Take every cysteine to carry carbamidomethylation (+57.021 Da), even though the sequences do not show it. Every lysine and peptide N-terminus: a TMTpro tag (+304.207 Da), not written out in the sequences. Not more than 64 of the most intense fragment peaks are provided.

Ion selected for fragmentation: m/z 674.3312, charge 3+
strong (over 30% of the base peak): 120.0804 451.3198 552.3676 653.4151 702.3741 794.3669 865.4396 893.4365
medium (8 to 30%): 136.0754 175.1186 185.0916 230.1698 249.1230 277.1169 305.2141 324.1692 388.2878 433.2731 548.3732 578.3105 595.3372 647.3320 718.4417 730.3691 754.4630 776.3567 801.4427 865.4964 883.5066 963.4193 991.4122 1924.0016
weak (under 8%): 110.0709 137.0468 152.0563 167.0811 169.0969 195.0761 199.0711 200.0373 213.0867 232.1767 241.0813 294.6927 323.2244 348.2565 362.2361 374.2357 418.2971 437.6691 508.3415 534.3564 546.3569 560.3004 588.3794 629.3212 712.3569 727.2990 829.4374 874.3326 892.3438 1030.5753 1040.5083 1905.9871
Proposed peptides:
* GSES[+79.9663]M[+15.9949]VFETTTK: 0.55
* GS[+79.9663]ESM[+15.9949]VFETTTK: 0.45
The site of the modification is ambiguous.
From protein: Nuclear pore complex protein Nup133 (Nup133, Q8R0G9) | Precursor neutral mass: 2019.972 Da
Fragment assignments (first sequence): 451.3198 [y1]; 552.3676 [y2]; 653.4151 [y3]; 754.4630 [y4]; 883.5066 [y5]; 1030.5753 [y6]; 362.2361 [b1]; 578.3105 [b3]; 892.3438 [b5]; 991.4122 [b6]; 534.3564 [y2-H2O]; 865.4964 [y5-H2O]; 560.3004 [b3-H2O]; 647.3320 [b4-H3PO4]; 727.2990 [b4-H2O]; 794.3669 [b5-H3PO4]; 874.3326 [b5-H2O]; 893.4365 [b6-H3PO4]; 1040.5083 [b7-H3PO4]; 963.4193 [a6]; 249.1230 [FE-CO internal]; 277.1169 [FE internal]; 120.0804 [imm F]; 305.2141 [tag ion]

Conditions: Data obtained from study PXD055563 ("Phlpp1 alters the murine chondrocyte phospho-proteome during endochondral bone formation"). Sampled organism(s): Mus musculus. Recorded for this sample: material: chondrocytes; extract: phosphopeptide enriched (Fe-NTA); fraction: 05. The peptides come from proteins digested with trypsin. Instrument of acquisition: Orbitrap Fusion Lumos.